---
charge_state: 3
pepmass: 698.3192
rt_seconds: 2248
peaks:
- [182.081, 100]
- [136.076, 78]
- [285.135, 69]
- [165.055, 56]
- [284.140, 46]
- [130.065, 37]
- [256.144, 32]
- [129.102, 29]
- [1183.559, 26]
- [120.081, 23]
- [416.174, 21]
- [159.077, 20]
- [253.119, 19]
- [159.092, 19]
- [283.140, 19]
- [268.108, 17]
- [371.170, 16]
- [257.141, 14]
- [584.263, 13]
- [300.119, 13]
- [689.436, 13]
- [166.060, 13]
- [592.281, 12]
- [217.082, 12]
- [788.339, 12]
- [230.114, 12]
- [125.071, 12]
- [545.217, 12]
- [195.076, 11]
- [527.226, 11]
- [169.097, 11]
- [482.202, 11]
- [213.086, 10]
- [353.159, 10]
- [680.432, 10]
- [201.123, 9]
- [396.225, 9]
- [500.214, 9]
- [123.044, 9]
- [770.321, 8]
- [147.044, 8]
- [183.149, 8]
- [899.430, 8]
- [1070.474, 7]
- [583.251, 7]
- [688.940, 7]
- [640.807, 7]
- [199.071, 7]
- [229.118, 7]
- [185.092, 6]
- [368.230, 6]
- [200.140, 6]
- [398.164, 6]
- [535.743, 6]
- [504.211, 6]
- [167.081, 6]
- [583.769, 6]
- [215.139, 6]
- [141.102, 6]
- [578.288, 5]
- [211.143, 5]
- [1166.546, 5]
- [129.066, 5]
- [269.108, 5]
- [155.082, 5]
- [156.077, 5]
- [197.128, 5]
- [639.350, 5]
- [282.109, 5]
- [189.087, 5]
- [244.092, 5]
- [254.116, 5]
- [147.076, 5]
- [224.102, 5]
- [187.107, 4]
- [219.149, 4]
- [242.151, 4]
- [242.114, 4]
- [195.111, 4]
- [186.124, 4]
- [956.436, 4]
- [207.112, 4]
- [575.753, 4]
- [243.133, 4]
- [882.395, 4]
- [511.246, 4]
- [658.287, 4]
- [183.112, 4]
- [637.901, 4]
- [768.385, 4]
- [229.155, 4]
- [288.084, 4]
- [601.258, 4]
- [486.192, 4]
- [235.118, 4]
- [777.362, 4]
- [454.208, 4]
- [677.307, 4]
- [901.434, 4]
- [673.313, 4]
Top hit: FHMEKDPANIPWSETGAY, probability 99%
Modifications: none
Formula: C95H133N23O29S
Calculated mass: 2091.9360 Da
Precursor error: -0.1 ppm
Intensity explained: 47%
Cleavages seen: 12 of 17
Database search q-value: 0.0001
Measured neutral mass: 2091.936 Da
Termini: one end was not made by the enzyme
Residues the ladder does not order: F1-H2, P7-A8, W12-S13, E14-G16
Peaks accounted for: {"imm. F": 120.08, "imm. Y": 136.08, "imm. W": 159.09, "y1": 182.08, "int(TGA)": 230.11, "y2": 253.12, "a2": 257.14, "int(PAN)": 283.14, "b2": 285.14, "int(PWS-H2O)": 353.16, "int(PWS)": 371.17, "int(PANI)": 396.23, "b3-H2O": 398.16, "b3": 416.17, "int(PWSE)": 500.21, "int(MEKD)": 504.21, "b9-NH3++": 527.23, "b9++": 535.74, "b4": 545.22, "b10-NH3++": 583.77, "b10++": 592.28, "int(PWSET)": 601.26, "b11++": 640.81, "int(PWSETG)": 658.29, "b5": 673.31, "b6-H2O": 770.32, "b13++": 777.36, "b6": 788.34, "b8": 956.44, "b9": 1070.47, "b10": 1183.56}

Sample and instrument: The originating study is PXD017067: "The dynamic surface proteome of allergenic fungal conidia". Recorded for this sample: organism: Alternaria alternata; material: resting conidia. The proteins were cleaved with trypsin. Instrument: Q Exactive.